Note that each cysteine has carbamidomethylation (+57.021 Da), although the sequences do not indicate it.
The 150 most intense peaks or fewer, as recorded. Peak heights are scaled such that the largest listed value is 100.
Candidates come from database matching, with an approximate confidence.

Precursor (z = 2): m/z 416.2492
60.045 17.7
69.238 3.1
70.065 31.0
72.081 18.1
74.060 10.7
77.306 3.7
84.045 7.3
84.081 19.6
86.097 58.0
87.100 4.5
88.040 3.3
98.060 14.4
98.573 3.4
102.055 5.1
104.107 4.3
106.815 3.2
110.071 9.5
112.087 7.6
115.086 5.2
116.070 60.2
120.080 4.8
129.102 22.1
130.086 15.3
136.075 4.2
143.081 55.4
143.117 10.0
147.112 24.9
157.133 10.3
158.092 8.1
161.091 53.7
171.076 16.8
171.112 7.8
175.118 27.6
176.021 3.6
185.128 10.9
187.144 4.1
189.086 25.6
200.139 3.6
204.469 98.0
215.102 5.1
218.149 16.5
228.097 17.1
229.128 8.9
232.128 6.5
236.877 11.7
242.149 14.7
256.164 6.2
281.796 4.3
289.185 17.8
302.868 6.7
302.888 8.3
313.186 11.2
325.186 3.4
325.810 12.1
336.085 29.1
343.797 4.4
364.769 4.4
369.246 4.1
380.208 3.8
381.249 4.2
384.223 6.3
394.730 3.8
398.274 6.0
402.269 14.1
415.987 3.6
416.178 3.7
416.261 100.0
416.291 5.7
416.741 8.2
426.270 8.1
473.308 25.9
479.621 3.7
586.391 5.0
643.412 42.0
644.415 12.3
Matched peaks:
- a(1), 60.045
- immonium T, 74.060
- immonium K-17, 84.081
- immonium L/I, 86.097
- immonium L/I isotope, 87.100
- y(1)-18, 129.102
- y(1)-17, 130.086
- y(1), 147.112
- a(2), 161.091
- b(2)-18, 171.076
- b(2), 189.086
- y(2)-18, 200.139
- y(2), 218.149
- b(3)-18, 228.097
- internal-GLA, 242.149
- internal-ALA, 256.164
- y(3), 289.185
- internal-LALA, 369.246
- y(4), 402.269
- y(5), 473.308
- y(6), 586.391
- y(7), 643.412
- y(7) isotope, 644.415
Suggested sequence: STGLALAAK (prob. 0.99)
Chemical formula: C36H66N10O12
Matched intensity: 39%
Bond coverage: 7 of 8
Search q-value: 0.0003
Species: Mus musculus
Observed mass: 830.484 Da
Order taken from the database: S1-T2

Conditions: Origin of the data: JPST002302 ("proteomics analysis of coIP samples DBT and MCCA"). Organism of origin: Mus musculus. Sample conditions: treatment: anti-DBT antibody pull-down. Enzyme used for proteolysis: trypsin. Spectra were acquired by HCD fragmentation; the instrument was Q Exactive.